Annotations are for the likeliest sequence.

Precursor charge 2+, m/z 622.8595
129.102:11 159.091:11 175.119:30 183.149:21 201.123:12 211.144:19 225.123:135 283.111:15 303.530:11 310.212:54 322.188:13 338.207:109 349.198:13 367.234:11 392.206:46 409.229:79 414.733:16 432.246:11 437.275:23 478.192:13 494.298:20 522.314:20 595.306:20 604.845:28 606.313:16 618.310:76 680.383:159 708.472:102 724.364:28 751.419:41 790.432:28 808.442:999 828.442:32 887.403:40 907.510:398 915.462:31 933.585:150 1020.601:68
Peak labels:
y_8 808.442
y_9 907.510
y_6 680.383
b_2 225.123
b_3 338.207
y_3 409.229
y_10 1020.601
a_3 310.212
y_3-NH3 392.206
y_7 751.419
y_1 175.119
y_8-H2O 790.432
b_4 437.275
internal PL-CO 183.149
y_4 522.314
b_5 494.298
internal PL 211.144
internal PLVG 367.234
Possible peptides:
1) (+27.99)-VPLVGAGTIPHR | 0.85
2) other | 0.15
Mods: formylation on the N-terminus
Elemental formula: C56H93N17O15
Precursor error: +0.6 ppm
Share of listed intensity explained: 78%
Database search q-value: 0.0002
Precursor neutral mass: 1243.704 Da
Residues whose order the peaks leave open: V1-P2, G7-T8, P10-H11

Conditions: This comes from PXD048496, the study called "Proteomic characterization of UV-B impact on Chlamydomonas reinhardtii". This sample is of Chlamydomonas reinhardtii origin. Recorded for this sample: material: cells, membrane-enriched pellet; treatment: control (UV-B blocked); time: 16 h; medium: High Salt Medium. Proteolysis: trypsin. MS/MS acquired on Q Exactive HF.